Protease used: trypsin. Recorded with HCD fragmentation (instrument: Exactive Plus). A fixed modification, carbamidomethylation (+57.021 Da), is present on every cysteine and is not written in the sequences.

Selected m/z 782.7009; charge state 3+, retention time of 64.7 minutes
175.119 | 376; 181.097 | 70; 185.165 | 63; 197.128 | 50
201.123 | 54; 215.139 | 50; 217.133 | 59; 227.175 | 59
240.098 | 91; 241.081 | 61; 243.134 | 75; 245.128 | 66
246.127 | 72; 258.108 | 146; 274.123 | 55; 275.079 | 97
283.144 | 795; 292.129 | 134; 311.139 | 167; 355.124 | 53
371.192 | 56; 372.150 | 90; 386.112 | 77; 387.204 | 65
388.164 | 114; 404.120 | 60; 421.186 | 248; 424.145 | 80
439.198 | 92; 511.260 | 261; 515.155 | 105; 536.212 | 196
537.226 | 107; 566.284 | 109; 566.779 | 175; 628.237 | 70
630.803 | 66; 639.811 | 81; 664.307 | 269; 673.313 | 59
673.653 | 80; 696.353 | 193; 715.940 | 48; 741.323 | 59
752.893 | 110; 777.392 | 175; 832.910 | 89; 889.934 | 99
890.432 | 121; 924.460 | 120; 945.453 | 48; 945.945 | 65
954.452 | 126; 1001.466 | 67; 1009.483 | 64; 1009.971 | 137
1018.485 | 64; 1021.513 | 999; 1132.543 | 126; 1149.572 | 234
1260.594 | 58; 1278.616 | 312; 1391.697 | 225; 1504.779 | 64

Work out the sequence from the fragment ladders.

The neutral mass is 2345.081 Da for the 3+ precursor at m/z 782.7009.

The y series goes from the C-terminus, and its starting value is water plus a proton (19.018):
y1 175.119: +156.101 = R
y3 421.186: +246.067 = tentatively D + M, order unknown
y4 536.212: +115.026 = D
y5 664.307: +128.095 = K
y6 777.392: +113.085 = L/I
y7 924.460: +147.068 = F
y8 1021.513: +97.053 = P
y9 1149.572: +128.059 = Q
y10 1278.616: +129.044 = E
y11 1391.697: +113.081 = L/I
y12 1504.779: +113.082 = L/I
Beyond the last y ion, up to the whole peptide (MH+): 841.31 = a gap (residues unknown)

b series, N-terminal residue first, counted from a proton (1.007):
b2 311.139: +310.132 = tentatively F + Y, order unknown
b3 439.198: +128.059 = Q

Between the cleavages of b 439.198 and y 1504.779, by the precursor mass: 403.12 = a gap (residues unknown)

What the steps support is [gap 310.132]Q[gap 403.12]LLEQPFLKD[gap 246.067]R; they leave the rest open. Any L could be I.

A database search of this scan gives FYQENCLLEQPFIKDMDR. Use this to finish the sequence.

FY weighs 310.132, for the gap of 310.132.
ENC(cam) weighs 403.116, for the gap of 403.12.
MD weighs 246.067, for the gap of 246.067.
Calculated mass 2345.082 Da; observed 2345.081 Da.

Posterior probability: 99%
Fragment assignments: 1021.513 is y_8 | 283.144 is a_2 | 175.119 is y_1 | 1278.616 is y_10 | 664.307 is y_5 | 511.260 is y_8 2+ | 421.186 is y_3 | 1149.572 is y_9 | 1391.697 is y_11 | 536.212 is y_4 | 696.353 is y_11 2+ | 777.392 is y_6 | 566.779 is y_9-NH3 2+ | 311.139 is b_2 | 258.108 is internal QE | 1009.971 is y_16-NH3 2+ | 292.129 is internal YQ | 1132.543 is y_9-NH3 | 954.452 is y_15 2+ | 890.432 is y_14 2+ isotope | 924.460 is y_7 | 388.164 is internal NCL | 752.893 is y_12 2+ | 566.284 is y_9-H2O 2+ | 889.934 is y_14 2+ | 275.079 is internal NC | 439.198 is b_3 | 240.098 is internal QE-H2O | 372.150 is internal QEN | 832.910 is y_13 2+ | 639.811 is y_10 2+ | 386.112 is internal ENC-H2O | 243.134 is internal LE | 246.127 is internal CL-CO | 630.803 is y_10-H2O 2+ | 245.128 is internal PF | 945.945 is y_15-NH3 2+ | 387.204 is internal CLL | 1018.485 is y_16 2+ | 1504.779 is y_12 | 1009.483 is y_16-H2O 2+ | 404.120 is internal ENC | 217.133 is internal PF-CO | 227.175 is internal LL | 1260.594 is y_10-H2O | 371.192 is internal LEQ | 274.123 is internal CL | 215.139 is internal LE-CO | 945.453 is y_15-H2O 2+